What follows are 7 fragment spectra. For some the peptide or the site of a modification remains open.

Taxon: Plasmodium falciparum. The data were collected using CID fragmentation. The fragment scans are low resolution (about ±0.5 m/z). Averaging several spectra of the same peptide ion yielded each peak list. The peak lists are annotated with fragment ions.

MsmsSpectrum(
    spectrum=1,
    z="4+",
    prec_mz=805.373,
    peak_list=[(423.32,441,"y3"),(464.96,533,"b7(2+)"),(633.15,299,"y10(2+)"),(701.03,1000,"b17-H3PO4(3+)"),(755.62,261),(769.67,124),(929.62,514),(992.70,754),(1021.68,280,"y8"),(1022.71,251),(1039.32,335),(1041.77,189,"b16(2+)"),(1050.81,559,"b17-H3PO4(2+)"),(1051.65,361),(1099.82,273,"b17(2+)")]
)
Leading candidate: HIYQRDDVS(ph)EIC(cam)DNEKDIKLEDYLK (tentative, 45%); or HIY(ph)QRDDVSEIC(cam)DNEKDIKLEDYLK (doubtful, 15%)

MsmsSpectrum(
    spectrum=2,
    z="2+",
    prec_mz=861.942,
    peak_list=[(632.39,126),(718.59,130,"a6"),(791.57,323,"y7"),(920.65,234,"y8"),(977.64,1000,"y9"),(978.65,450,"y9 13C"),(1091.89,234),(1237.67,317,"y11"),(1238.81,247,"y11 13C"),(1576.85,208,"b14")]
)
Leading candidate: Q(pyro)LFNPYGEITSMIVK (fairly confident, 90%)

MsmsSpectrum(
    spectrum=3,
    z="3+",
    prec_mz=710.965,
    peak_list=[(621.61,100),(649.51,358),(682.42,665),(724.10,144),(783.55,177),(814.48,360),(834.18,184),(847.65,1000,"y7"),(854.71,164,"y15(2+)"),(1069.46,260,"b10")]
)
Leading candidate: S(ph)QAGGMGTLWSQESTPEER (doubtful, 25%); or SQAGGMGT(ph)LWSQESTPEER (doubtful, 15%); or SQAGGMGTLWSQEST(ph)PEER (doubtful, 10%); or SQAGGMGTLWSQES(ph)TPEER (doubtful, 5%)

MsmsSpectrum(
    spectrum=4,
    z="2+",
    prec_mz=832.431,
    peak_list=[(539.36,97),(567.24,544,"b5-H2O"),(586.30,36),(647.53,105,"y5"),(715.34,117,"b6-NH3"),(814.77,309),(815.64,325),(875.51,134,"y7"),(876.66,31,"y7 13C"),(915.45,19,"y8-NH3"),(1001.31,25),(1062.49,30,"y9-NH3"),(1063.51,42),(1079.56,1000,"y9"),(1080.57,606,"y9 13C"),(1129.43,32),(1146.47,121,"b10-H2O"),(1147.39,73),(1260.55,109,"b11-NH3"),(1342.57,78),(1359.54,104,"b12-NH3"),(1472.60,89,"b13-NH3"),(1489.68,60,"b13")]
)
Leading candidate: ENNNIFGNNFLVIR (fairly confident, 90%)

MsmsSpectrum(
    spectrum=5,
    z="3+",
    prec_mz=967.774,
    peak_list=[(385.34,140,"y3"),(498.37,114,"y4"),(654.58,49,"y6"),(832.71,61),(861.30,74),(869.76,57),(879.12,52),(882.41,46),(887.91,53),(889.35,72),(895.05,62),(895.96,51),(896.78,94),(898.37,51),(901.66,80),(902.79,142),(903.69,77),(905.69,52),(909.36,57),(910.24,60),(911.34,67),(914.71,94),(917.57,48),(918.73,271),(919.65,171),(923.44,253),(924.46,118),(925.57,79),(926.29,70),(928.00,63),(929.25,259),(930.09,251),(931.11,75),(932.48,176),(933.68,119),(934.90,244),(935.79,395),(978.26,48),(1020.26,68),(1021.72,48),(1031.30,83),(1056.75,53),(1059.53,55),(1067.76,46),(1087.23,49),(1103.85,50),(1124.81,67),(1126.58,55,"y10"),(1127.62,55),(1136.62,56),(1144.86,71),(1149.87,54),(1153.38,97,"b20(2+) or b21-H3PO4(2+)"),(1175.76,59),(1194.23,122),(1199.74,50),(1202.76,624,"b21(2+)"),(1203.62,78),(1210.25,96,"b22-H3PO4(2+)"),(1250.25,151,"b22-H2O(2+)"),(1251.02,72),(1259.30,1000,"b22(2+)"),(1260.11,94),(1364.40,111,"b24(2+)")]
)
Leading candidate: NFDNLS(ph)NSNSQITEMTNEQGVIPLR (doubtful, 35%); or NFDNLSNS(ph)NSQITEMTNEQGVIPLR (doubtful, 30%); or NFDNLSNSNS(ph)QITEMTNEQGVIPLR (doubtful, 10%); or NFDNLSNSNSQIT(ph)EMTNEQGVIPLR (doubtful, 10%)

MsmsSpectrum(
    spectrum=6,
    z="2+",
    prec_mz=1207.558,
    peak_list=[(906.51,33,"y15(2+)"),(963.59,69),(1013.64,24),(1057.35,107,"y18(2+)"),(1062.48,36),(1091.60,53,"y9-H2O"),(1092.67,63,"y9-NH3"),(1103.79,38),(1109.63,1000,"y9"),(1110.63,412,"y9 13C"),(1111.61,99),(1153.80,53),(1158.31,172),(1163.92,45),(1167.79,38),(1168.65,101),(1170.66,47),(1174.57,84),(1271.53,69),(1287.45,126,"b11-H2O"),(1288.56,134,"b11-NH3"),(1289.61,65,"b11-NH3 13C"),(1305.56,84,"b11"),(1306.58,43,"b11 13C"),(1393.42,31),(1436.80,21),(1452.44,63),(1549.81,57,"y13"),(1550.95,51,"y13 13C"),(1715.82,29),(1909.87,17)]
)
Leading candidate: WDEGDFDNNLVPHQLENMIK (fairly confident, 90%)
From protein: Purine nucleoside phosphorylase (PNP, Q8I3X4)
Protein positions: 212-231

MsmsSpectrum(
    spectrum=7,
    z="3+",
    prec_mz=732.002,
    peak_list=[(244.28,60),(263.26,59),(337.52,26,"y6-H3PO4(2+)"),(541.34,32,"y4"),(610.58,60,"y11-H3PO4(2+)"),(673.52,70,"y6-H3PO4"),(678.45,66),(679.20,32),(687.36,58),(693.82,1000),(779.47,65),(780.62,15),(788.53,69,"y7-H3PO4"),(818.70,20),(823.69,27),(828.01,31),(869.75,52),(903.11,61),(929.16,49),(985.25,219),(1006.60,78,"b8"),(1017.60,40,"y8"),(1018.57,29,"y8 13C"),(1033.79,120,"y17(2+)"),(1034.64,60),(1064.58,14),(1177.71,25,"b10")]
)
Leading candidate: KINYMQVEGNMDTES(ph)VKK (leaning, 75%); or KINYMQVEGNMDT(ph)ESVKK (doubtful, 15%)